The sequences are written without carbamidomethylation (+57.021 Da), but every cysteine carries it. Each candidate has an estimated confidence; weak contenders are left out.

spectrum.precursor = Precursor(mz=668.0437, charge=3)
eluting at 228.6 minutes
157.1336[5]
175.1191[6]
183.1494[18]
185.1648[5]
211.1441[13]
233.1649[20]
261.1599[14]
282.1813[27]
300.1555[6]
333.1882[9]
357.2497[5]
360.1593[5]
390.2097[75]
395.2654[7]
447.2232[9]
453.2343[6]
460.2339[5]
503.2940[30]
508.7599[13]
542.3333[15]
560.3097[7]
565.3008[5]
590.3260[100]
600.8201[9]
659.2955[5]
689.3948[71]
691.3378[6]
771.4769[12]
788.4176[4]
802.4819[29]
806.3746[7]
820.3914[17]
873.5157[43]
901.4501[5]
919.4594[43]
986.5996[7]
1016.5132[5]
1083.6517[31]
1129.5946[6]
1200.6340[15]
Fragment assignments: y1+ 175.1191, y3+ 333.1882, y4+ 390.2097, y5+ 503.2940, y6+ 590.3260, y7+ 689.3948, y8+ 802.4819, y9+ 873.5157, y10+ 986.5996, y11+ 1083.6517, y11++ 542.3333, b2+ 261.1599, b4+ 447.2232, b5+ 560.3097, b7+ 820.3914, b8+ 919.4594, b9+ 1016.5132, b10+ 1129.5946, b11+ 1200.6340, b8-H2O+ 901.4501, a2+ 233.1649, internal-PI-CO 183.1494, internal-PI 211.1441, internal-PIA 282.1813, internal-LAD 300.1555, internal-DLM 360.1593, internal-PIAI 395.2654
Candidate peptides:
* FLADLMEVPIAIVSLGASR (99%)
Chemical formula: C91H152N22O26S
Theoretical neutral mass: 2001.0969 Da
Mass error: +6.2 ppm
Bonds covered: 14 of 18

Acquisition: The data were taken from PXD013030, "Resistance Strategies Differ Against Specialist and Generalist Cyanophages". Enzyme: trypsin. Fragmentation: HCD; instrument: Q Exactive.